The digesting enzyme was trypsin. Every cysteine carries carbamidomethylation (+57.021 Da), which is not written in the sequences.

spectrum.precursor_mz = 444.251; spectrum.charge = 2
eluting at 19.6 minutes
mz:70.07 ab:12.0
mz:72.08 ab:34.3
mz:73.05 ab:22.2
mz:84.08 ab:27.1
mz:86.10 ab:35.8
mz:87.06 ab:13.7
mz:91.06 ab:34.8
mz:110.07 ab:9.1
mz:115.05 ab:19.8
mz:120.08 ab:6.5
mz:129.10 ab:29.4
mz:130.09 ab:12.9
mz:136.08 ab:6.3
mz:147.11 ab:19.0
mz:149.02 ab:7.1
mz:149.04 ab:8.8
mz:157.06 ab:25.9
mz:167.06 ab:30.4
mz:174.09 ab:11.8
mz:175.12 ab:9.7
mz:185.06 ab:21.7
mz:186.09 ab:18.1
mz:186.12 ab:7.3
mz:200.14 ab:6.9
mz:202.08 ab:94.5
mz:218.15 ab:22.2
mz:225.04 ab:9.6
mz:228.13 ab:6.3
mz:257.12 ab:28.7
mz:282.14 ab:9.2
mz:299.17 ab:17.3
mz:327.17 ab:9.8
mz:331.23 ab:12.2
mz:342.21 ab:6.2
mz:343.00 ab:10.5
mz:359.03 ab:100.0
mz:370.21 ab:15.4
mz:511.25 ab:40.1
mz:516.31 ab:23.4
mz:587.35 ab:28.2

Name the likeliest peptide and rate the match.
* SNVAANLAK 0.99

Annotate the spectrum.
y1 = 147.11, y2 = 218.15, y3 = 331.23, y5 = 516.31, y6 = 587.35, b2 = 202.08, y1-H2O = 129.10, y1-NH3 = 130.09, y2-H2O = 200.14, b2-NH3 = 185.06, a2 = 174.09, int. AAN = 257.12, int. ANL = 299.17, int. AANL = 370.21, immonium V = 72.08, immonium K-NH3 = 84.08, immonium L/I = 86.10, immonium N = 87.06

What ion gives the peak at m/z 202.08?
The peak at m/z 202.08 comes from b2, that is, the first 2 residues (SN), charge 1+.